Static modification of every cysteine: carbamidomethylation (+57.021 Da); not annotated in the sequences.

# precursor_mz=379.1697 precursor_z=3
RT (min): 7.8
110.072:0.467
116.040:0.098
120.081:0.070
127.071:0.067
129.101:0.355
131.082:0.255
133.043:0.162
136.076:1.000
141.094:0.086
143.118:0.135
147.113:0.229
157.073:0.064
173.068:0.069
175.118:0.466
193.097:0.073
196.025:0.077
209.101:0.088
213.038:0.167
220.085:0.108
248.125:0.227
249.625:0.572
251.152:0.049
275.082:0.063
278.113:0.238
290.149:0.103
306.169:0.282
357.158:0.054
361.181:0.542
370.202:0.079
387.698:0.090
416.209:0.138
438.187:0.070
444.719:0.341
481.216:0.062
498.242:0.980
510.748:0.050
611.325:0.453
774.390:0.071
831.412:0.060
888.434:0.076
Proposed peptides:
#1 SCGGYLHADR | 99%
PTMs: only the fixed ones
Intensity explained: 73%
Cleavages seen: 8 of 9
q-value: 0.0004
From protein: Cubilin (CUBN, O60494)
Location: 2091-2100
Neutral mass: 1134.487 Da
Peaks accounted for: 136.076: immonium Y; 498.242: y4; 249.625: y4^2+; 361.181: y3; 110.072: immonium H; 175.118: y1; 611.325: y5; 444.719: y8^2+; 306.169: y5^2+; 278.113: internal GGY; 133.043: immonium C(cam); 416.209: y7^2+; 290.149: y2; 387.698: y6^2+; 209.101: internal HA; 888.434: y8; 774.390: y6; 275.082: internal CGG; 481.216: y4-NH3; 831.412: y7; 251.152: internal LH

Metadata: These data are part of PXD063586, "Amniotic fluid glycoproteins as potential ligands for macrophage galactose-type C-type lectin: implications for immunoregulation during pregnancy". Species: Homo sapiens. Sample details: material: amniotic fluid. The digesting enzyme was trypsin. The instrument used was Orbitrap Exploris 480.